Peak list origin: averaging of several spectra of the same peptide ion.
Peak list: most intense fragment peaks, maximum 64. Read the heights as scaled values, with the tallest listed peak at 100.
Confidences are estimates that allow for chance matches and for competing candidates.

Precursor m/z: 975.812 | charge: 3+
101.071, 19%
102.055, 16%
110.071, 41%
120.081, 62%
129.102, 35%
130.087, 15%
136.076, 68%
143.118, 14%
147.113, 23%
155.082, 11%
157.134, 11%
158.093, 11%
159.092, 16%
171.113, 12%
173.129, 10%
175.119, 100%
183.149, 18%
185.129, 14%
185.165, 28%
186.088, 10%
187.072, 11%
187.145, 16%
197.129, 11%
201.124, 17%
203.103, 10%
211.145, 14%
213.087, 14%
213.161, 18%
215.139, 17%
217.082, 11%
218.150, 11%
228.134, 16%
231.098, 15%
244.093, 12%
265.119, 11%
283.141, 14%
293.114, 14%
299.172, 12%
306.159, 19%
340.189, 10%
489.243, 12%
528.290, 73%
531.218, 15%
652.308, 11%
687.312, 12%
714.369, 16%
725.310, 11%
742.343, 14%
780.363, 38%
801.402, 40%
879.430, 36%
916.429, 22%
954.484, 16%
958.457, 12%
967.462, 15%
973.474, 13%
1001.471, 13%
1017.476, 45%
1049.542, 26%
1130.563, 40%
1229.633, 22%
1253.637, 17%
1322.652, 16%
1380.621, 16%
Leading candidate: LVDNEGNPLEGATEGSLVITDSWPGQAR (prob. 0.90)
Modified residues: none; Intensity explained: 38%; Order not fixed by the main ion series: L1-V2, D3-N7, P8-L17, P24-A27
Peak labels: imm. Q 101.071, imm. E 102.055, y1-17 158.093, imm. W 159.092, y1 175.119, a2 185.165, b2 213.161, internal-PGQ 283.141, internal-PLE 340.189, y5 528.290, y6 714.369, b7-17 725.310, b7 742.343, y7 801.402, y8 916.429, y9 1017.476, y10 1130.563, y11 1229.633

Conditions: Sample: Escherichia coli. Fragmentation was done with HCD.